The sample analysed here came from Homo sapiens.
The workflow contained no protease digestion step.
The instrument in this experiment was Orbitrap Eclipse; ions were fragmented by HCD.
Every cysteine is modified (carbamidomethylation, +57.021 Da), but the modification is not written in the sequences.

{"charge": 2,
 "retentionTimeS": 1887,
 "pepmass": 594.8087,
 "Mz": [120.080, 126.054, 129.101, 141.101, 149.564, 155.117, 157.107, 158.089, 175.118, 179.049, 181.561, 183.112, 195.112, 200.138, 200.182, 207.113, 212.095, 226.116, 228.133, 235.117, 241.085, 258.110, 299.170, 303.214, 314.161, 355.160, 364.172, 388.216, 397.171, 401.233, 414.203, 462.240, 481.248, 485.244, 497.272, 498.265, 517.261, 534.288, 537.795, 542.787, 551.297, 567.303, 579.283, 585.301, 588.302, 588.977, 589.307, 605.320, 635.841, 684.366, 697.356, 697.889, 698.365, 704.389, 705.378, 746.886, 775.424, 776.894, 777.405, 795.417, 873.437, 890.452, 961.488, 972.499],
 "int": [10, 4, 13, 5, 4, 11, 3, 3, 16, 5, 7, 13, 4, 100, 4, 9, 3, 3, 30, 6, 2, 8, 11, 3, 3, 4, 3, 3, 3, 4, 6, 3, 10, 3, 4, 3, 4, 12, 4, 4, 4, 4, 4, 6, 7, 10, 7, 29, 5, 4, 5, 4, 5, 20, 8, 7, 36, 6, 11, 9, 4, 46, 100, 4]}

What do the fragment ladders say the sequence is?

The precursor at m/z 594.8087 with charge 2+ has a neutral mass of 1187.603 Da.

y series, read from the C-terminus, starting from water plus a proton (19.018):
y1 175.118: +156.100 = R
y2 303.214: +128.096 = K
y4 534.288: +231.074 = a gap that could be A + C(+57.02)
y5 605.320: +71.032 = A
y6 704.389: +99.069 = V
y7 775.424: +71.035 = A
y8 890.452: +115.028 = D
y9 961.488: +71.036 = A
Beyond the last y ion, up to the whole peptide (MH+): 227.12 = a gap that could be A + R, or L/I + N, or Q + V

b series read N-terminus first; origin at a proton (1.007):
b2 228.133: +227.126 = a gap that could be A + R, or L/I + N, or Q + V
b3 299.170: +71.037 = A
b4 414.203: +115.033 = D

Combined: (227.126 Da)ADAVA(231.074 Da)KR. These steps give only the mass of each gap.

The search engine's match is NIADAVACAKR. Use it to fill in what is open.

227.126: NI, 227.127 by calculation
231.074: C[+57.0215]A, 231.068 by calculation
Whole peptide: calculated 1187.608 Da, measured 1187.603.

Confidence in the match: 0.99
Peak identities: 175.12 [y1]; 303.21 [y2]; 534.29 [y4]; 605.32 [y5]; 704.39 [y6]; 775.42 [y7]; 388.22 [y7^2]; 890.45 [y8]; 961.49 [y9]; 481.25 [y9^2]; 537.80 [y10^2]; 228.13 [b2]; 299.17 [b3]; 414.20 [b4]; 157.11 [y1-18]; 158.09 [y1-17]; 517.26 [y4-17]; 397.17 [b4-17]; 200.14 [a2]; 258.11 [internal ADA]